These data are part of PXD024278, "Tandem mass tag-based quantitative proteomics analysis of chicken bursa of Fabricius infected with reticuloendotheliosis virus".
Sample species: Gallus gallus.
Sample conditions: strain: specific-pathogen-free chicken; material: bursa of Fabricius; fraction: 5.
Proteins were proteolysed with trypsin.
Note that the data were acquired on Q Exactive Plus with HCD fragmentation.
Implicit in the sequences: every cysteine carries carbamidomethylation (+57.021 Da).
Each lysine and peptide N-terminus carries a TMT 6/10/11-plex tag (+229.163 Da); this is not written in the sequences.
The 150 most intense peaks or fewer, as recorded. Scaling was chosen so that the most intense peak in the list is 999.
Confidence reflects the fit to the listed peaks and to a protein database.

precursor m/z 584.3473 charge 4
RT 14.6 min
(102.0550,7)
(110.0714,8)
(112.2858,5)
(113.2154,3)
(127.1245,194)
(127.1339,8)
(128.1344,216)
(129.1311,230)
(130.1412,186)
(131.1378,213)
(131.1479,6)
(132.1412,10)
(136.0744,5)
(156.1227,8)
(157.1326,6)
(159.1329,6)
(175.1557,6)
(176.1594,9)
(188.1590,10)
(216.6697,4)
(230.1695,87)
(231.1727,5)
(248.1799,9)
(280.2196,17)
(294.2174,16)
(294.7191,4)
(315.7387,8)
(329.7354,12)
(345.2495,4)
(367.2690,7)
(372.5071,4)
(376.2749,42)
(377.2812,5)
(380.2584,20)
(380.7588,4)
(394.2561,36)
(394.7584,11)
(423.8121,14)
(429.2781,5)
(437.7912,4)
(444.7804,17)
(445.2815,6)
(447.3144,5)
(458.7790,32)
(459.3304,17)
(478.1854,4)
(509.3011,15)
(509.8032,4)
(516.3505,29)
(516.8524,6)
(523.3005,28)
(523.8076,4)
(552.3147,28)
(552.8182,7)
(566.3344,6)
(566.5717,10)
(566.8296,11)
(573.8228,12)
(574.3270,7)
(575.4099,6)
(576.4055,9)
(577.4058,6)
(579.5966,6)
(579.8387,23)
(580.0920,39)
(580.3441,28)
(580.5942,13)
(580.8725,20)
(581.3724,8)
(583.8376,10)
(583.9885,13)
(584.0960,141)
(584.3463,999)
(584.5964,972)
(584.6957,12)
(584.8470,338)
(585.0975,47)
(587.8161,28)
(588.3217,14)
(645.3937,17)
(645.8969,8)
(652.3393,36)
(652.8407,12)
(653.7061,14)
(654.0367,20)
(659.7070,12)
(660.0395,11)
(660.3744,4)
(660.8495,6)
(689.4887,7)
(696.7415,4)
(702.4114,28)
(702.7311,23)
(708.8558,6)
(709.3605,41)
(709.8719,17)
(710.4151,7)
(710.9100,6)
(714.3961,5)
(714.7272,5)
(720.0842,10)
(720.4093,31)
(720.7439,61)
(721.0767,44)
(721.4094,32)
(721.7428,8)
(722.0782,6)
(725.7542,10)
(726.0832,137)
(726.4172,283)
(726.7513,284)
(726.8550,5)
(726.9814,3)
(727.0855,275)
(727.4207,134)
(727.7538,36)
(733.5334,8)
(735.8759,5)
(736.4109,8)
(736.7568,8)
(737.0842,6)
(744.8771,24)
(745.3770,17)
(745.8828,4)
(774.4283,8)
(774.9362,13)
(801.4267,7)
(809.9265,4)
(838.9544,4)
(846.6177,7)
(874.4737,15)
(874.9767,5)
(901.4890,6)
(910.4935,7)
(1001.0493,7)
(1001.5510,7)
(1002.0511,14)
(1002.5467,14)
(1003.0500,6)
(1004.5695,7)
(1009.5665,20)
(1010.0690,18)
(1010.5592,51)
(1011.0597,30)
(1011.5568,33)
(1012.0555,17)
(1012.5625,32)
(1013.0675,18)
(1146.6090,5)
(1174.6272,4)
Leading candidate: KAEEEEENALKK (prob. 0.99)
Mods: only the fixed ones
Elemental formula: C91[13C]16H180N20[15N]4O32
Precursor mass error: -0.5 ppm
Explained intensity: 65%
Bond coverage: 11 of 11
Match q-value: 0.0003
Protein: RNA helicase (LOC121108097, A0A8V0ZPM1)
Location: 121-132
Taxon: Gallus gallus
Order taken from the database: none
Annotation:
- 584.35: precursor++++
- 584.60: precursor++++ 13C
- 584.85: precursor++++ 13C2
- 129.13: reporter
- 128.13: reporter
- 131.14: reporter
- 127.12: reporter
- 130.14: reporter
- 230.17: whole tag
- 585.10: precursor++++ 13C3
- 376.27: y1
- 709.36: b8++
- 580.09: precursor-NH3++++
- 652.34: b7++
- 394.26: b3++
- 458.78: b4++
- 516.35: y5++
- 587.82: b6++
- 580.34: precursor-NH3++++ 13C
- 523.30: b5++
- 744.88: b9++
- 579.84: precursor-H2O++++
- 654.04: b11+++ 13C
- 580.87: y6++
- 459.33: y4++
- 745.38: b9++ 13C
- 645.39: y7++
- 294.22: b1++
- 874.47: y11++
- 653.71: b11+++
- 588.32: b6++ 13C
- 423.81: y3++
- 580.59: precursor-NH3++++ 13C2
- 774.94: y9++ 13C
- 329.74: b2++
- 652.84: b7++ 13C
- 394.76: b3++ 13C
- 132.14: reporter 13C
- 733.53: y2
- 127.13: reporter
- 774.43: y9++
- 645.90: y7++ 13C
- 581.37: y6++ 13C
- 801.43: b10++
- 367.27: y2++
- 846.62: y3
- 102.06: Imm-E
- 131.15: reporter
- 516.85: y5++ 13C
- 874.98: y11++ 13C
- 377.28: y1 13C
- 231.17: whole tag 13C
- 735.88: b9-H2O++
- 294.72: b1++ 13C
- 745.88: b9++ 13C2
- 1174.63: b6
- 838.95: y10++